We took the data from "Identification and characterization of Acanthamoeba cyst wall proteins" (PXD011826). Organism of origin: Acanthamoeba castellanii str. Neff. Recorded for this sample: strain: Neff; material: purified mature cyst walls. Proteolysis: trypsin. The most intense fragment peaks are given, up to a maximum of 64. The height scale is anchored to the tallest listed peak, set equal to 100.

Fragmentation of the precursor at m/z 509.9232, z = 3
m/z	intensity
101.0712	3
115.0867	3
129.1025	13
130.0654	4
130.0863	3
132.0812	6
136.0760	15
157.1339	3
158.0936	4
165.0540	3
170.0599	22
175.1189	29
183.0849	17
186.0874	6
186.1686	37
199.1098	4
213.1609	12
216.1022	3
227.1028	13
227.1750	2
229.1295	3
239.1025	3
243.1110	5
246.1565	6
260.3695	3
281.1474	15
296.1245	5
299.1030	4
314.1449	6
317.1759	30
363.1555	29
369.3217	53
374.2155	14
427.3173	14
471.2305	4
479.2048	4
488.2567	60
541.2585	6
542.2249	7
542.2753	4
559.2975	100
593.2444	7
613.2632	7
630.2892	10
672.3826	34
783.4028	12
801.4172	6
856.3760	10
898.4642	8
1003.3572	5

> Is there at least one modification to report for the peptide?
Nope.

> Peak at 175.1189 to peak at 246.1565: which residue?
The two peaks differ by 71.0376; this matches alanine (A), residue mass 71.0371.

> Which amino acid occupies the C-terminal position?
R, arginine.

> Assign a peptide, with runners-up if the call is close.
1) WEKDAPELANQAR 99%

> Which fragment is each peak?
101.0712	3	immonium Q
115.0867	3	unknown
129.1025	13	unknown
130.0654	4	unknown
130.0863	3	unknown
132.0812	6	unknown
136.0760	15	unknown
157.1339	3	unknown
158.0936	4	y1-17
165.0540	3	unknown
170.0599	22	unknown
175.1189	29	y1
183.0849	17	unknown
186.0874	6	internal AN
186.1686	37	unknown
199.1098	4	internal PE-28
213.1609	12	unknown
216.1022	3	unknown
227.1028	13	internal PE
227.1750	2	unknown
229.1295	3	y2-17
239.1025	3	unknown
243.1110	5	internal NQ
246.1565	6	y2
260.3695	3	unknown
281.1474	15	unknown
296.1245	5	unknown
299.1030	4	unknown
314.1449	6	internal ANQ
317.1759	30	unknown
363.1555	29	unknown
369.3217	53	unknown
374.2155	14	y3
427.3173	14	unknown
471.2305	4	y4-17
479.2048	4	unknown
488.2567	60	y4
541.2585	6	unknown
542.2249	7	b4-17
542.2753	4	y5-17
559.2975	100	y5
593.2444	7	unknown
613.2632	7	b5-17
630.2892	10	b5
672.3826	34	y6
783.4028	12	y7-18
801.4172	6	y7
856.3760	10	b7
898.4642	8	y8
1003.3572	5	unknown

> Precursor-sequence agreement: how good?
Computed m/z 509.9232, giving 0.0 ppm error.

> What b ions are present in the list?
b5 and b7.